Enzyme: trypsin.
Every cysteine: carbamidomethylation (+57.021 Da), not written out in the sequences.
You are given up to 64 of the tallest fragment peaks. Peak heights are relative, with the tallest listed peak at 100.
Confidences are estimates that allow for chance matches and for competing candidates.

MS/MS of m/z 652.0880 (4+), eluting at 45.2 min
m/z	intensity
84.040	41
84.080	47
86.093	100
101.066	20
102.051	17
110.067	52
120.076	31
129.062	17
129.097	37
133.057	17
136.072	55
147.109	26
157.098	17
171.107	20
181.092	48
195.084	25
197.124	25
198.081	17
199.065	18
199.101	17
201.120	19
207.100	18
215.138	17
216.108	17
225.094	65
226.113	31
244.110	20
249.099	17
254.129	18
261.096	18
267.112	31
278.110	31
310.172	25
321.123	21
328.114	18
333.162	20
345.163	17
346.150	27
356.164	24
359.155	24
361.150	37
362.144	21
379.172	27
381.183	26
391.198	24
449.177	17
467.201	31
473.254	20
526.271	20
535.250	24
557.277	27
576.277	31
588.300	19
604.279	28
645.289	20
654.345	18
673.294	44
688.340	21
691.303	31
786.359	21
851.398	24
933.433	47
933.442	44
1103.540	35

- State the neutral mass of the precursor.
  The value is 2604.323 Da, the product of (m/z − 1.00728) and 4.

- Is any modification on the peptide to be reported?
  The answer is no.

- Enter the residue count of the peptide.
  Its length is 22 residues.

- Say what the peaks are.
  b(2) (225.094); b(8) (933.433); K-NH3 immonium (84.080); b(6)-H2O (673.294); b(10) (1103.540); b(4) (467.201); a(5) (576.277); b(6) (691.303); b(5) (604.279); b(6)²⁺ (346.150); y(4)-NH3 (557.277); y(1) (147.109); y(2) (310.172); int IYN (391.198); y(6) (851.398); b(3)-H2O (321.123); y(5) (688.340); b(7)-H2O (786.359); y(3) (473.254); b(4)-H2O (449.177)

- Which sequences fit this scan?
  SHNQHSIEIGVQIPTIYNTYYK
Chance of being right: 0.99

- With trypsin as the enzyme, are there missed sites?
  There are none.

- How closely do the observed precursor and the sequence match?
  The calculated m/z comes out at 652.0816, for an error of +9.8 ppm.

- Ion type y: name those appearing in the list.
  y1, y2, y3, y5 and y6.